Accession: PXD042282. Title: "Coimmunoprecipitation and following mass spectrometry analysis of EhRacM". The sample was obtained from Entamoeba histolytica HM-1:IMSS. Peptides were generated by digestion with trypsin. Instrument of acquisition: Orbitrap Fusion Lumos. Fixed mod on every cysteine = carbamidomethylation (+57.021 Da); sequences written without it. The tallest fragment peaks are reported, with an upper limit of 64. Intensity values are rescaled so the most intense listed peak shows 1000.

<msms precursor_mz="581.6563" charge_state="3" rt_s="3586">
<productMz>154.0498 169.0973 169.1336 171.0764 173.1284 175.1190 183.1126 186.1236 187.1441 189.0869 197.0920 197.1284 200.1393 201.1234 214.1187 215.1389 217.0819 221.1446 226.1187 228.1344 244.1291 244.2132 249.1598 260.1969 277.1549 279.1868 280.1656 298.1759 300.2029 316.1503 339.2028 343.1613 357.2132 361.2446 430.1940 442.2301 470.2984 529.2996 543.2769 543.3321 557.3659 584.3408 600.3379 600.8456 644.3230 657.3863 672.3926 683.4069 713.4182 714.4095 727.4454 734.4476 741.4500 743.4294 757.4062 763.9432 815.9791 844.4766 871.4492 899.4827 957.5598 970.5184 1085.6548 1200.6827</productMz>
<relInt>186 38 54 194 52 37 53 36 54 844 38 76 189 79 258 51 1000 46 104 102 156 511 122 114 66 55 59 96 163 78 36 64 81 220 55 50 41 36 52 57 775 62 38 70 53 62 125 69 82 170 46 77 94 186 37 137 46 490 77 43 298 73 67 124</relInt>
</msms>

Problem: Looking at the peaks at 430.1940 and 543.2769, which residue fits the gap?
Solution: The residue matching the gap of 113.0829 is leucine or isoleucine (L/I), residue mass 113.0841.

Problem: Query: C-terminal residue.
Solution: Lysine, written K.

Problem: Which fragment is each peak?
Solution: 260.20: y2; 361.24: y3; 557.37: y5; 279.19: y5²⁺; 672.39: y6; 743.43: y7; 844.48: y8; 957.56: y9; 1085.65: y10; 543.33: y10²⁺; 1200.68: y11; 600.85: y11²⁺; 657.39: y12²⁺; 714.41: y13²⁺; 763.94: y14²⁺; 217.08: b2; 316.15: b3; 430.19: b4; 543.28: b5; 899.48: b8; 189.09: a2; 169.13: PV-CO internal; 173.13: VT-CO internal; 183.11: VT-H2O internal; 186.12: VN-CO internal; 187.14: IT-CO internal; 197.13: PV internal; 200.14: NI-CO internal; 201.12: VT internal; 214.12: VN internal; 215.14: IT internal; 228.13: NI internal; 244.13: DK internal; 280.17: PVT-H2O internal; 298.18: PVT internal; 343.16: EVN internal; 357.21: IDK internal; 442.23: VNID internal; 470.30: IDKI internal

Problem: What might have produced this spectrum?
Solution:
#1 SEVNIDKITADPVTLK: almost certain

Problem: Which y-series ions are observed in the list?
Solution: y2, y3, y5, y6, y7, y8, y9, y10, y11, y12, y13 and y14.

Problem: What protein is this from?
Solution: 40S ribosomal protein S17, putative (EHI_135060, C4M0Z2), residues 89 to 104; number of other genes with the same peptide: 1.

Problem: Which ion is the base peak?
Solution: The peak at m/z 217.0819 comes from b2, that is, the first 2 residues (SE), charge 1+.

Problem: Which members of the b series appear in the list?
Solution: b2, b3, b4, b5 and b8.